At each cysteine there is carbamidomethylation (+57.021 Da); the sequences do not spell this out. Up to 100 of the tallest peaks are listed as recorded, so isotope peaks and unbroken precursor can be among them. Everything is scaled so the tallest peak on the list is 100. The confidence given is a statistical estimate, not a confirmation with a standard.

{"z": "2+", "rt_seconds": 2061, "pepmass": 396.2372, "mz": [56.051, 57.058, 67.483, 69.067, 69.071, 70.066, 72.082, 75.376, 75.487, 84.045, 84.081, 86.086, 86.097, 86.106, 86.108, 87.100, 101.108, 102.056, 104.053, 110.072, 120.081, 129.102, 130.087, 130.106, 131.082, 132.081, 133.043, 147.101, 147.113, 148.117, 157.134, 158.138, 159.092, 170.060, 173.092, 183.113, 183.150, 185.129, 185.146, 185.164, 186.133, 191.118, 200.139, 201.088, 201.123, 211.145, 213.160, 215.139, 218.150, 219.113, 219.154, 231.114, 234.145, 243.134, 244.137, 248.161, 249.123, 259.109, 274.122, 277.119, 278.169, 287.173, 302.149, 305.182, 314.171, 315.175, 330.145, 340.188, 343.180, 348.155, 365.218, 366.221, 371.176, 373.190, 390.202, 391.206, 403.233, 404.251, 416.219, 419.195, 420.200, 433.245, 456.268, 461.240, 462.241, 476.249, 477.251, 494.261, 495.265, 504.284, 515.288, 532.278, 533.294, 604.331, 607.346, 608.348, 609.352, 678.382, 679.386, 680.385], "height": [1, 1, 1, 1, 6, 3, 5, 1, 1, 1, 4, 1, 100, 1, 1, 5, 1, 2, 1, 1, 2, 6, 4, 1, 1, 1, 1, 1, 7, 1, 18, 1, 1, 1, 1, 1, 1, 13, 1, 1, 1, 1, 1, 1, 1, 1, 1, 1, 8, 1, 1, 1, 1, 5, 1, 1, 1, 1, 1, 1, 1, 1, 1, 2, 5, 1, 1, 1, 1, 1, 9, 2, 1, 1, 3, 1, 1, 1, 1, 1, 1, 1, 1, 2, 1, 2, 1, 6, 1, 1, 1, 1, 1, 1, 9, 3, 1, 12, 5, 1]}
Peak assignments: 84.045 = E-H2O immonium | 84.081 = K-NH3 immonium | 86.097 = L/I immonium | 87.100 = L/I immonium M+1 | 101.108 = K immonium | 102.056 = E immonium | 120.081 = F immonium | 129.102 = y1-H2O | 130.087 = y1-NH3 | 130.106 = y1-H2O M+1 | 147.113 = y1 | 148.117 = y1 M+1 | 157.134 = a2 | 158.138 = a2 M+1 | 185.129 = b2 | 186.133 = b2 M+1 | 191.118 = int. FA-CO | 200.139 = y2-H2O | 201.123 = y2-NH3 | 215.139 = int. IE-CO | 218.150 = y2 | 219.113 = int. FA | 219.154 = y2 M+1 | 243.134 = int. IE | 244.137 = int. IE M+1 | 249.123 = int. EF-CO | 259.109 = int. EF-H2O | 277.119 = int. EF | 314.171 = int. AIE | 315.175 = int. AIE M+1 | 330.145 = int. EFA-H2O | 348.155 = int. EFA | 365.218 = y3 | 366.221 = y3 M+1 | 390.202 = int. IEF | 391.206 = int. IEF M+1 | 461.240 = int. AIEF | 462.241 = int. AIEF M+1 | 476.249 = y4-H2O | 477.251 = y4-H2O M+1 | 494.261 = y4 | 495.265 = y4 M+1 | 607.346 = y5 | 608.348 = y5 M+1 | 609.352 = y5 M+2 | 678.382 = y6 | 679.386 = y6 M+1 | 680.385 = y6 M+2
Matches: {"IAIEFAK": "99%"}
Precursor mass error: +1.2 ppm; Intensity explained: 85%; Cleavages seen: 6 of 6; Residues whose order the peaks leave open: none

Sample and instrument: Digestion protease: trypsin. The fragmentation method was HCD.